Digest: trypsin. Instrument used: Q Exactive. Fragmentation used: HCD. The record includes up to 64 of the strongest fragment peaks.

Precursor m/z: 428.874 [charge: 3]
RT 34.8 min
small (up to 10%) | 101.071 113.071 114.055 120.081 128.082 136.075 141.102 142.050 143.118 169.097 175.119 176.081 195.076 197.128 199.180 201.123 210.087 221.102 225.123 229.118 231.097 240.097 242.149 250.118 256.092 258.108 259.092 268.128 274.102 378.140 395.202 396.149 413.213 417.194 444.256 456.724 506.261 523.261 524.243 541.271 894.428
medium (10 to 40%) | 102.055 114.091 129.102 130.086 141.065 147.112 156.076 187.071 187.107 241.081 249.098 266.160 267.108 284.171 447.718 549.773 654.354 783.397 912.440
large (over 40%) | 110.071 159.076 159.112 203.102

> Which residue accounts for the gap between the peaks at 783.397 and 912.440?
The observed gap, 129.043, agrees with the residue mass of glutamate (E), 129.043.

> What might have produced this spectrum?
DASVEELQEHK (0.99)

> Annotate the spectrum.
a2 = 159.076; internal SV-CO = 159.112; immonium H = 110.071; y9(2+) = 549.773; b2 = 187.071; y7 = 912.440; y2 = 284.171; internal SV = 187.107; y1-H2O = 129.102; y2-H2O = 266.160; internal EH-H2O = 249.098; immonium E = 102.055; y5 = 654.354; y6 = 783.397; y7-H2O(2+) = 447.718; internal EH = 267.108; internal EE-H2O = 241.081; y1 = 147.112; y1-NH3 = 130.086; y3-H2O = 395.202; internal VE-CO = 201.123; internal EE = 259.092; y4 = 541.271; y8(2+) = 506.261; y3 = 413.213; y4-NH3 = 524.243; immonium Q = 101.071; y7(2+) = 456.724; b3-H2O = 256.092; internal VE = 229.118; internal EE-CO = 231.097; y7-H2O = 894.428; internal LQ = 242.149; y4-H2O = 523.261; internal SV-H2O = 169.097; internal QE-H2O = 240.097; internal QE = 258.108; b3 = 274.102

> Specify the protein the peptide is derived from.
Endoplasmic reticulum chaperone BIP (Bm13661, A0A0H5S5G0), residues 624 to 634 (shared; other genes: 1).

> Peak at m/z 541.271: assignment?
m/z 541.271: y4, the last 4 residues (QEHK), charge 1+.